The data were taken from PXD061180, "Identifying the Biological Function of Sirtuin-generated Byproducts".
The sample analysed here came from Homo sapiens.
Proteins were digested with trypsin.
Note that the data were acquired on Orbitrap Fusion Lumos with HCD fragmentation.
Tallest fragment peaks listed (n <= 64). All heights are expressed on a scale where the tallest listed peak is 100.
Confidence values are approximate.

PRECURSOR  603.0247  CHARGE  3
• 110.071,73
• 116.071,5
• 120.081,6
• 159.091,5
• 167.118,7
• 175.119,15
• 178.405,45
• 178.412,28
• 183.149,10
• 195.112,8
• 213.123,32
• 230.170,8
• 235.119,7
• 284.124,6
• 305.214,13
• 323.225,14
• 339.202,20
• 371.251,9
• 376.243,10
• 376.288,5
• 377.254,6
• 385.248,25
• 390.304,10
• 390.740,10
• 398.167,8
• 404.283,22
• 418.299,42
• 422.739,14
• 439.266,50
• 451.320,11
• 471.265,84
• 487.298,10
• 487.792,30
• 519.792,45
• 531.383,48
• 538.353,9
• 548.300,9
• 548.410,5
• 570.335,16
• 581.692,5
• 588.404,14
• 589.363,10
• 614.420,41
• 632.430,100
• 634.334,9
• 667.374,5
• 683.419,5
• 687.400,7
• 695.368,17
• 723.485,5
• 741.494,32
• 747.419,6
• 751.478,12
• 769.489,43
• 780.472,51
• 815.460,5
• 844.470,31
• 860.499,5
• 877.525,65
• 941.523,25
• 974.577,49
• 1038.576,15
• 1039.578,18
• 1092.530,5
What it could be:
1. [TMTpro]-LLTHPPPIM[Oxidation]GGVVR, probability 99%
Modified residues: a TMTpro tag on the N-terminus and oxidation on M9
Calculated monoisotopic mass: 1806.0511 Da
Matched intensity: 75%
Backbone bonds with an ion: 10 of 13
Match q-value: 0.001
Source protein: E3 ubiquitin-protein ligase HUWE1 (HUWE1, Q7Z6Z7)
Protein positions: 1352-1365
Measured neutral mass: 1806.052 Da
Peaks accounted for:
110.071 imm(H)
167.118 int PP-CO
175.119 y1
195.112 int PP
235.119 int HP
305.214 whole tag
376.243 b4-H2O²⁺
385.248 b4²⁺
390.304 a1
390.740 y8-CH4SO²⁺
418.299 b1
422.739 y8²⁺
439.266 y9-CH4SO²⁺
471.265 y9²⁺
487.298 y5
487.792 y10-CH4SO²⁺
519.792 y10²⁺
531.383 b2
570.335 y6-CH4SO
581.692 p-CH4SO³⁺
614.420 b3-H2O
632.430 b3
634.334 y6
683.419 y7-CH4SO
741.494 a4
747.419 y7
751.478 b4-H2O
769.489 b4
780.472 y8-CH4SO
844.470 y8
877.525 y9-CH4SO
941.523 y9
974.577 y10-CH4SO
1038.576 y10
1039.578 y10 isotope